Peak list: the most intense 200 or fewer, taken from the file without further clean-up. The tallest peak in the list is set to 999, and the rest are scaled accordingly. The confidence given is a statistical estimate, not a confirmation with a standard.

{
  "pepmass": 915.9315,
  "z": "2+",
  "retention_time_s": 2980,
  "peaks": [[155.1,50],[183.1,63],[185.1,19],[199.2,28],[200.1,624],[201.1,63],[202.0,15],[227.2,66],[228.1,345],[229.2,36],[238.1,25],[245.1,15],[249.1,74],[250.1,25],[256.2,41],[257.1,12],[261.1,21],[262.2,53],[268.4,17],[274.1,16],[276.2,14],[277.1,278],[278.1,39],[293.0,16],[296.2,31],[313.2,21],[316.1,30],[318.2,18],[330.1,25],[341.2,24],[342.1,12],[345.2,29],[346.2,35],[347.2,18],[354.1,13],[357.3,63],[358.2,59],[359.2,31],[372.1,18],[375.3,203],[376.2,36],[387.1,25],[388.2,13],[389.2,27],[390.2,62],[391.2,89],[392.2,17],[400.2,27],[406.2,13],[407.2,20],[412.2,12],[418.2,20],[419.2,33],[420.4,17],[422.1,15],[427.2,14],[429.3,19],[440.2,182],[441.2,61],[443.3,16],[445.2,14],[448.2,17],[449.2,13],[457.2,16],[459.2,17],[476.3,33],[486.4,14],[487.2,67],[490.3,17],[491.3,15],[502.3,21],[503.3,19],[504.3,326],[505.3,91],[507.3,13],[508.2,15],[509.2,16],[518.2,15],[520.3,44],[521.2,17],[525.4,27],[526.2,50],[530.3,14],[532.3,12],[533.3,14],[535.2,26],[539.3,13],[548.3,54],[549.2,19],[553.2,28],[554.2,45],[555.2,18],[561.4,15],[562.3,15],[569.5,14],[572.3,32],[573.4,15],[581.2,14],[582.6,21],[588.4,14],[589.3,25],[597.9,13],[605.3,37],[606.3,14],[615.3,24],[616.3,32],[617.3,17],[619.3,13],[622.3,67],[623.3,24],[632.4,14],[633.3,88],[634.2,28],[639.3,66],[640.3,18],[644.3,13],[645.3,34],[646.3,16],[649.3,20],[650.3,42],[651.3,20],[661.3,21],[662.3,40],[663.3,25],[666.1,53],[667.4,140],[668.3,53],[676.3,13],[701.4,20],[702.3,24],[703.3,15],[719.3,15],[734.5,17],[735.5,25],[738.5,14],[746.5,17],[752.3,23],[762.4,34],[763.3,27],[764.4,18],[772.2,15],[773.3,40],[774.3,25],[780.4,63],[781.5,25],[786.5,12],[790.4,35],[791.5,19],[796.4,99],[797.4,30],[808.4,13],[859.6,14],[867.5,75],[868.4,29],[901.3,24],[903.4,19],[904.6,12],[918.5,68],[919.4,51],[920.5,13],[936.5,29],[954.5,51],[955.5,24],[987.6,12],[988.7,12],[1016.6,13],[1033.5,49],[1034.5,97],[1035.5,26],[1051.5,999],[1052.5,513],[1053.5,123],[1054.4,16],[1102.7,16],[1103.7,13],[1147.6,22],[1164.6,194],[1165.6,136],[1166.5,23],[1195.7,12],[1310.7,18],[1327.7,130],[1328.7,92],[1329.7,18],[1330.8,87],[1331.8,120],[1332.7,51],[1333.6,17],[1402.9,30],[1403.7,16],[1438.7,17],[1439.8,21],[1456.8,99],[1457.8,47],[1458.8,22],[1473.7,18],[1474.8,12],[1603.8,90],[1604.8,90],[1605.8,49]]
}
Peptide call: NIFEYLPSAYENGAKD
How sure: very strong
Close rivals: nothing close
Mods: none
Elemental formula: C83H119N19O28
Backbone bonds with an ion: 10 of 15
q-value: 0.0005
Protein match: Aldehyde-alcohol dehydrogenase (Ccel_3198, B8I0G2)
Neutral mass: 1829.848 Da
Residues whose order the peaks leave open: N1-I2, E4-Y5, E11-N12, G13-A14, K15-D16
Fragment matches: a2 200.1; b2 228.1; y2 262.2; b3-H2O 357.3; b3 375.3; b3 isotope 376.2; y4 390.2; a4 476.3; y5 or b4 504.3; y6-H2O 615.3; y6-NH3 616.3; y6-NH3 isotope 617.3; y6 633.3; y6 isotope 634.2; a5 639.3; b5-H2O 649.3; b5-NH3 650.3; b5-NH3 isotope 651.3; b5 667.4; b5 isotope 668.3; b6-H2O 762.4; b6 780.4; b6 isotope 781.5; y7 796.4; y7 isotope 797.4; y8 867.5; y8 isotope 868.4; y9 954.5; y9 isotope 955.5; y10-H2O 1033.5; y10-NH3 1034.5; y10 1051.5; y10 isotope 1052.5; y11-NH3 1147.6; y11 1164.6; y11 isotope 1165.6; y12 or b11 1327.7; y13 1456.8; y13 isotope 1457.8; y14 1603.8; y14 isotope 1604.8

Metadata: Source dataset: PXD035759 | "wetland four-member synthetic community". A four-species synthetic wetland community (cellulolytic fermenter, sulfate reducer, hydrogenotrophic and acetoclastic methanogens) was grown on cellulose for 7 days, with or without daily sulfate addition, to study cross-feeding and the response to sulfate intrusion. The sample: organism: Ruminiclostridium cellulolyticum + Desulfovibrio vulgaris + Methanospirillum hungatei + Methanosaeta concilii; strain: H10 + Hildenborough + JF-1 + GP6; material: cells (quad-culture cell pellet); medium: modified VM medium with 10 g/L cellulose. The digestion used trypsin. Setup: LTQ Orbitrap Elite, HCD. Fragment m/z values are accurate only to about 0.5.